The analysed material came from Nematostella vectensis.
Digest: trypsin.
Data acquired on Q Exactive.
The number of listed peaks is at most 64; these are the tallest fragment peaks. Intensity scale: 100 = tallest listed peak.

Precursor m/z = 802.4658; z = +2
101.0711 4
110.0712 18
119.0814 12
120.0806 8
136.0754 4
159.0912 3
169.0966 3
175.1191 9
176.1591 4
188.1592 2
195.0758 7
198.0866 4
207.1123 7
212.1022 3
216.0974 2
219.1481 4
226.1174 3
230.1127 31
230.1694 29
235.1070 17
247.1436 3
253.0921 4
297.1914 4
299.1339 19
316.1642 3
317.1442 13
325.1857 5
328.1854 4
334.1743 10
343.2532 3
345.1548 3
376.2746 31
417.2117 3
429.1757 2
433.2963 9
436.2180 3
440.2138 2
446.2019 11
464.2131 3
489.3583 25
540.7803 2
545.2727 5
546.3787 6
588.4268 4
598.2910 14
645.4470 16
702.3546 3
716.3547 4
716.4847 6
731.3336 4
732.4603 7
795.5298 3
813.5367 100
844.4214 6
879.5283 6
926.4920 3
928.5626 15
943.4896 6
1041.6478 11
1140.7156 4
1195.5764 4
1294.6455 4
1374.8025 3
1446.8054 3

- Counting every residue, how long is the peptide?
  13 residues.

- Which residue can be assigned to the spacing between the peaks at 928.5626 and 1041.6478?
  The gap equals 113.0852 and corresponds to leucine or isoleucine (L/I), which has a residue mass of 113.0841.

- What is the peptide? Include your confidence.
  TQSFVLDPAGVLK(tmt)
Reliability: 0.99

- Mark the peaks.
  * 813.5367 = y6+
* 376.2746 = y1+
* 230.1127 = b2+
* 230.1694 = intact tag
* 489.3583 = y2+
* 299.1339 = b3-H2O+
* 235.1070 = internal-SF
* 645.4470 = y4+
* 928.5626 = y7+
* 317.1442 = b3+
* 446.2019 = b4-H2O+
* 1041.6478 = y8+
* 334.1743 = internal-SFV
* 120.0806 = imm F
* 207.1123 = internal-SF-CO
* 716.4847 = y5+
* 325.1857 = internal-PAGV
* 545.2727 = b5-H2O+
* 1140.7156 = y9+
* 588.4268 = y3+
* 328.1854 = internal-VLD
* 219.1481 = internal-FV-CO
* 101.0711 = imm Q
* 198.0866 = internal-QS-H2O
* 247.1436 = internal-FV
* 226.1174 = internal-PAG
* 169.0966 = internal-PA
* 436.2180 = a4+
* 316.1642 = internal-SFV-H2O
* 212.1022 = b2-H2O+
* 464.2131 = b4+
* 216.0974 = internal-QS

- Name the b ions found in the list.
  b2, b3 and b4.

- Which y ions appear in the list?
  y1, y2, y3, y4, y5, y6, y7, y8 and y9.

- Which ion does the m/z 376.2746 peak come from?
  m/z 376.2746 is assigned as y1+, that is, the last residue (K), charge 1+.

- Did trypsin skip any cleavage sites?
  There are none.